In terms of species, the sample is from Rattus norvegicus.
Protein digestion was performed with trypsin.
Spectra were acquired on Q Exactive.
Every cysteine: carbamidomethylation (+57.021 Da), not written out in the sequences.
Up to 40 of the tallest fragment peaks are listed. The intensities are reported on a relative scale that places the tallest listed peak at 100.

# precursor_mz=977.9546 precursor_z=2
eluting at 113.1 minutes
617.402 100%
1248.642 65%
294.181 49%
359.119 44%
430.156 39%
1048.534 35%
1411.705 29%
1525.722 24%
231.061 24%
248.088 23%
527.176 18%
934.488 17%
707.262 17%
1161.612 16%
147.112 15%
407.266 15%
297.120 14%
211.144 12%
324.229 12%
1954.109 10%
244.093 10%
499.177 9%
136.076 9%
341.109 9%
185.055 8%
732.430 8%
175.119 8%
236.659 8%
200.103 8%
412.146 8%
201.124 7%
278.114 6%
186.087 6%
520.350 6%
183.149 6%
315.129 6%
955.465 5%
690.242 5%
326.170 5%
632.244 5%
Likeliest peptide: DDQANYSLNSDDPLIFK (high)
Modified residues: none
Monoisotopic mass: 1953.8956 Da
Precursor error: -0.5 ppm
Explained intensity: 84%
Residues whose order the peaks leave open: S10-D11
Peak assignments: {"147.112": "y1", "294.181": "y2", "407.266": "y3", "520.350": "y4", "617.402": "y5", "732.430": "y6", "934.488": "y8", "1048.534": "y9", "1161.612": "y10", "1248.642": "y11", "1411.705": "y12", "231.061": "b2", "359.119": "b3", "430.156": "b4", "707.262": "b6", "341.109": "b3-H2O", "412.146": "b4-H2O", "527.176": "b5-NH3", "690.242": "b6-NH3", "183.149": "int(PL-CO)", "186.087": "int(AN)", "200.103": "int(QA)", "201.124": "int(SL)", "211.144": "int(PL)", "244.093": "int(DQ)", "278.114": "int(NY)", "315.129": "int(DQA)", "324.229": "int(PLI)", "326.170": "int(DPL)", "136.076": "imm(Y)"}